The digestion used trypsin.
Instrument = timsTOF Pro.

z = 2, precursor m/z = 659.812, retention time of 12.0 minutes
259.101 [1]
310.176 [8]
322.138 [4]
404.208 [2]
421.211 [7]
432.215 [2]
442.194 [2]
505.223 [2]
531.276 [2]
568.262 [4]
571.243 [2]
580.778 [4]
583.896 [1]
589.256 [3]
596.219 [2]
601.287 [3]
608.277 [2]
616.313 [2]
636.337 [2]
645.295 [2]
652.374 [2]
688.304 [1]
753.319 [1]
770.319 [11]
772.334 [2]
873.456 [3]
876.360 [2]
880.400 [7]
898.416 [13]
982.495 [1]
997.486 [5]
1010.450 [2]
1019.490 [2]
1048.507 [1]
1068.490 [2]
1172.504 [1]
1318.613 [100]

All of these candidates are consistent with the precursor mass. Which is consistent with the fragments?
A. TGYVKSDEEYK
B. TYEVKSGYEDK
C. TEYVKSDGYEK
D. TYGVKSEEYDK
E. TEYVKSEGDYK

A - TGYVKSDEEYK.

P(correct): 99%
Ion assignments: 310.176: y2; 568.262: y4; 770.319: y6; 898.416: y7; 997.486: y8; 580.778: y9^2+; 322.138: b3; 421.211: b4; 636.337: b6; 880.400: b8; 505.223: b9^2+; 1172.504: b10; 1318.613: parent